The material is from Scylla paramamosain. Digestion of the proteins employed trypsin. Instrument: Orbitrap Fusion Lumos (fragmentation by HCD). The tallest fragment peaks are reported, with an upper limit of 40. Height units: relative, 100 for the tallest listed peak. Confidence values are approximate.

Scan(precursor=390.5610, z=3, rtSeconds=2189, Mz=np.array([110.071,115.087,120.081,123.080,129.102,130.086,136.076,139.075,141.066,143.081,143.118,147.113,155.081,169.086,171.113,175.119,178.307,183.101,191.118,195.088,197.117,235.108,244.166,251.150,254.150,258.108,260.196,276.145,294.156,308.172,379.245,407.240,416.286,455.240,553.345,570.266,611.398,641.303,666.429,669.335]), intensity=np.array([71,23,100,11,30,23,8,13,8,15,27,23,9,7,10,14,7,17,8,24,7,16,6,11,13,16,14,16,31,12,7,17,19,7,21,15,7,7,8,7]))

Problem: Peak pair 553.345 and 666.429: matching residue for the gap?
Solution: gap=113.084; residue=leucine or isoleucine (L/I); residue mass=113.084

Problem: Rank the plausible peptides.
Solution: VAADFLHGVLK, probability 0.99

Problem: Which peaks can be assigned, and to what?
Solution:
y1: 147.11
y2: 260.20
y4: 416.29
y5: 553.35
y6: 666.43
b2: 171.11
y1-H2O: 129.10
y1-NH3: 130.09
a2: 143.12
internal AA-CO: 115.09
internal AA: 143.08
internal HG: 195.09
internal LH: 251.15
internal AAD: 258.11
internal HGV: 294.16
internal LHG: 308.17
internal LHGV: 407.24
internal FLHG: 455.24
immonium H: 110.07
immonium F: 120.08

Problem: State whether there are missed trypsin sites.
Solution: Zero missed sites.

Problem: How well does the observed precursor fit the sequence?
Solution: Compared with the calculated m/z (390.5608), the error amounts to +0.6 ppm.